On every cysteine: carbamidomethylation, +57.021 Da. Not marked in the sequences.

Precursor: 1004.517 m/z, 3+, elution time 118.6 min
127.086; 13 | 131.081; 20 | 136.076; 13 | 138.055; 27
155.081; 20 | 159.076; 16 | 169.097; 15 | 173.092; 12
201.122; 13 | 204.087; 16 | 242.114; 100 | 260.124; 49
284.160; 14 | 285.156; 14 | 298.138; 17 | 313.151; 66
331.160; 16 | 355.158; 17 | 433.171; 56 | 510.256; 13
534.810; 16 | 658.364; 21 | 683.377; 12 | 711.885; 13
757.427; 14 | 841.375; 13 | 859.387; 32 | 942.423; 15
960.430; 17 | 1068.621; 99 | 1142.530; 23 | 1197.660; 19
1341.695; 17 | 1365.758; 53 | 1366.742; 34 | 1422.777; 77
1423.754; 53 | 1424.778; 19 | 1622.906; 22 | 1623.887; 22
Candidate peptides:
1. SATAPGYDPETVTVTVGPAEPTLVNFHLK | fairly high
Calculated mass: 3010.5288 Da; Matched intensity: 71%; Cleavages seen: 10 of 28; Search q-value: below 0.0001; Source protein: Carboxypeptidase N catalytic chain (CPN1, P15169); Species: Homo sapiens; Observed mass: 3010.529 Da; Cleavage: one end was not made by the enzyme; Residues the ladder does not order: S1-A2, P5-V14, T15-V16, P18-A19, P21-L23, N25-K29
Labelled peaks:
658.364 → y5
757.427 → y6
1068.621 → y9
534.810 → y9^2+
1197.660 → y10
1365.758 → y12
683.377 → y12^2+
1422.777 → y13
711.885 → y13^2+
1622.906 → y15
159.076 → b2
260.124 → b3
331.160 → b4
242.114 → b3-18
313.151 → b4-18
131.081 → a2
127.086 → int. PG-28
155.081 → int. PG
169.097 → int. AP
173.092 → int. AT
201.122 → int. TV
298.138 → int. PAE
355.158 → int. GPAE
433.171 → int. PGYD
136.076 → imm Y

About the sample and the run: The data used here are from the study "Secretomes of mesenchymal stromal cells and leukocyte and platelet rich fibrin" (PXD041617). Source organism: Homo sapiens. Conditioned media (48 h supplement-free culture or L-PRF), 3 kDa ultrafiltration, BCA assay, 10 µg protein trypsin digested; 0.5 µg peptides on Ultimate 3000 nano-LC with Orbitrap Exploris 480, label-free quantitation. Sample details: material: L-PRF conditioned medium; extract: conditioned medium, 3 kDa ultrafiltration. The peptides come from proteins digested with trypsin. Fragmentation mode: HCD.